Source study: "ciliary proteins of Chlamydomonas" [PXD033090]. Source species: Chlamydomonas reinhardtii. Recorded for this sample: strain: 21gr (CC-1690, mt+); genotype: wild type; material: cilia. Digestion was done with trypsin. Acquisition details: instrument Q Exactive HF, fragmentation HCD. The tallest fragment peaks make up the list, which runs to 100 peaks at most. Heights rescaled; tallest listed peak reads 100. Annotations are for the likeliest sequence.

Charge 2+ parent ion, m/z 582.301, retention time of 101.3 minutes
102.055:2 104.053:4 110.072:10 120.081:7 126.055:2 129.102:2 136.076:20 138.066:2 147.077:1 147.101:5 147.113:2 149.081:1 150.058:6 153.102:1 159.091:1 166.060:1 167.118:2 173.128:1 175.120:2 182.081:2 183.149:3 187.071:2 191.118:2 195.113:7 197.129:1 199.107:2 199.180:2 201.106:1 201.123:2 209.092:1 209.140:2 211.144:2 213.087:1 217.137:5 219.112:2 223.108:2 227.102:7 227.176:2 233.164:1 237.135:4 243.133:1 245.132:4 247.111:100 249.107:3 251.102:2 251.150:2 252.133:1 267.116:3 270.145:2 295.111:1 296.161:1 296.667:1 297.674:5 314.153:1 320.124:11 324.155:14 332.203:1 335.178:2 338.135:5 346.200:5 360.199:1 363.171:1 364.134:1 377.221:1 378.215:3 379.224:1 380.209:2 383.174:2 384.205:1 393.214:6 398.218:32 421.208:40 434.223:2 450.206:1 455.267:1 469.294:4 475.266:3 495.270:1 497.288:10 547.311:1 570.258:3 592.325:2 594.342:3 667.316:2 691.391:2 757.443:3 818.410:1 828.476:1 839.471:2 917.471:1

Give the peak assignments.
247.111 (y2); 421.208 (internal PPPE); 398.218 (b3); 324.155 (internal PPE); 110.072 (Imm-H); 497.288 (b4); 120.081 (Imm-F); 195.113 (internal PP); 227.102 (internal PE); 150.058 (y1); 297.674 (b5²⁺); 346.200 (b6²⁺); 104.053 (Imm-M); 469.294 (a4); 237.135 (internal HV); 594.342 (b5); 570.258 (y5); 209.140 (internal HV-CO); 102.055 (Imm-E); 199.107 (internal PE-CO); 380.209 (b3-H2O); 251.150 (internal IH); 691.391 (b6); 167.118 (internal PP-CO); 667.316 (y6); 233.164 (a2); 197.129 (internal VP); 209.092 (internal PE-H2O)

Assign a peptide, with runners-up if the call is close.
{"FIHVPPPEPM": "firm, 98%"}

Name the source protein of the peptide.
Cytochrome b5 domain-containing protein 1 (CHLRE_09g403200v5, A0A2K3DCN8), residues 91 to 100.